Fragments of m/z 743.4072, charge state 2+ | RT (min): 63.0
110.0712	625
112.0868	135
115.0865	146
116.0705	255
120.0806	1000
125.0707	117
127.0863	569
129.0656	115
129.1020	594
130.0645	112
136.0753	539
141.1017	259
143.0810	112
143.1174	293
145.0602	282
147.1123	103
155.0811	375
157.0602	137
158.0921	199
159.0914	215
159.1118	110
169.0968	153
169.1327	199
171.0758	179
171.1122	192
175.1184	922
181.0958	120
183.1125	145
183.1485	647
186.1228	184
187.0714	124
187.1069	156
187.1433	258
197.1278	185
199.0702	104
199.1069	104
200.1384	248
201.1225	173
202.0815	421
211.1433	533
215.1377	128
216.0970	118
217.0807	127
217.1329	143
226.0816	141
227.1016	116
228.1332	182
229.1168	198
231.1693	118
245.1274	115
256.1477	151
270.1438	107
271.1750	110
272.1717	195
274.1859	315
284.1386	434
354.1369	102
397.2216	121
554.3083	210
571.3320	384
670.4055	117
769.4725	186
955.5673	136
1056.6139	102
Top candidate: SGGLDTSVVVPWLR
Estimated probability: 99%
Runners-up: n/a
Modifications: none
Chemical formula: C67H108N18O20
Calculated monoisotopic mass: 1484.7987 Da
Explained intensity: 24%
Cleavages seen: 8 of 13
Cleavage: one end was not made by the enzyme
Order taken from the database: S1-G2, L4-D5, S7-V8, P11-L13
Fragment ions:
| m/z | ion |
|---|---|
| 112.0868 | imm R-NH3 |
| 145.0602 | b2 |
| 158.0921 | y1-NH3 |
| 159.0914 | imm W |
| 175.1184 | y1 |
| 202.0815 | b3 |
| 228.1332 | int. GGL |
| 271.1750 | y2-NH3 |
| 397.2216 | int. PWL |
| 554.3083 | y4-NH3 |
| 571.3320 | y4 |
| 670.4055 | y5 |
| 769.4725 | y6 |
| 955.5673 | y8 |
| 1056.6139 | y9 |

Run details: Protease used: trypsin. Ion dissociation was performed by HCD.